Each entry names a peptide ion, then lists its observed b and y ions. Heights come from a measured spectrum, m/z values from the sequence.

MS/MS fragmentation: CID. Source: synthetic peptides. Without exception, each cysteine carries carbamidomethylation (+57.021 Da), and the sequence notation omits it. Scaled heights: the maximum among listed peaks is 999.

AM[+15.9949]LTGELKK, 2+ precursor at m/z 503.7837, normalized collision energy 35
788.488 (999) = y7+
675.404 (571) = y6+
860.455 (428) = b8+
430.731 (392) = b8++
468.265 (321) = y8++
219.080 (285) = b2+
574.356 (285) = y5+
332.164 (143) = b3+
388.292 (143) = y3+
394.747 (107) = y7++
732.360 (107) = b7+
433.212 (71) = b4+
619.276 (71) = b6+
275.208 (36) = y2+
490.233 (36) = b5+

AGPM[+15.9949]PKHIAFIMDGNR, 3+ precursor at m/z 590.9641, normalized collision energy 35
460.245 (999) = b9++
852.403 (819) = y7+
533.779 (759) = b10++
461.210 (699) = y4+
346.183 (669) = y3+
705.335 (549) = y6+
424.726 (430) = b8++
655.841 (350) = b12++
699.869 (330) = y12++
923.440 (330) = y8+
713.354 (320) = b13++
373.154 (160) = b4+
462.224 (150) = y8++
470.207 (130) = b5+
735.361 (120) = b7+
919.482 (100) = b9+
848.445 (90) = b8+
368.184 (70) = b7++
1036.524 (60) = y9+
426.705 (50) = y7++
518.766 (50) = y9++
226.119 (40) = b3+
353.171 (40) = y6++
798.887 (40) = b15++
1066.550 (40) = b10+
773.387 (30) = y13++
850.424 (30) = y15++
175.119 (20) = y1+
231.109 (20) = y4++
296.629 (20) = y5++
598.302 (20) = b6+
651.343 (20) = y11++
741.865 (20) = b14++
821.913 (20) = y14++
299.655 (10) = b6++

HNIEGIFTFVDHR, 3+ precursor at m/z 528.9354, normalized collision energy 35
312.178 (999) = y2+
664.341 (849) = b6+
673.342 (589) = y5+
774.389 (410) = y6+
461.233 (360) = y7++
811.410 (330) = b7+
387.698 (300) = y6++
427.205 (300) = y3+
456.732 (290) = b8++
724.370 (290) = y12++
517.775 (260) = y8++
337.174 (220) = y5++
551.257 (200) = b5+
667.349 (160) = y11++
912.457 (140) = b8+
921.458 (120) = y7+
252.109 (90) = b2+
175.119 (70) = y1+
406.208 (60) = b7++
494.236 (60) = b4+
610.807 (60) = y10++
1059.526 (60) = b9+
263.640 (50) = y4++
546.285 (50) = y9++
705.844 (50) = b12++
365.193 (40) = b3+
156.593 (30) = y2++
1273.621 (30) = b11+
332.674 (20) = b6++
637.314 (20) = b11++
214.106 (10) = y3++
247.622 (10) = b4++
1091.563 (10) = y9+

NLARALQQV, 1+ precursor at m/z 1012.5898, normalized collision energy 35
895.511 (999) = b8+
767.452 (619) = b7+
455.272 (509) = b4+
785.463 (400) = y7+
714.426 (200) = y6+
639.394 (170) = b6+
898.547 (170) = y8+
526.310 (120) = b5+
299.171 (100) = b3+
558.325 (60) = y5+
374.203 (30) = y3+
487.287 (20) = y4+

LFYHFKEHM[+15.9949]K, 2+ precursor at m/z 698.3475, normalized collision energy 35
625.295 (999) = b9++
568.271 (749) = y8++
641.805 (500) = y9++
835.413 (416) = y6+
561.282 (333) = b4+
836.445 (333) = b6+
1249.582 (333) = b9+
560.250 (250) = y4+
965.488 (250) = b7+
972.472 (250) = y7+
1102.547 (250) = b8+
1135.535 (250) = y8+
261.160 (166) = b2+
294.148 (166) = y2+
431.207 (166) = y3+
551.777 (166) = b8++
688.345 (166) = y5+
708.350 (166) = b5+
424.223 (83) = b3+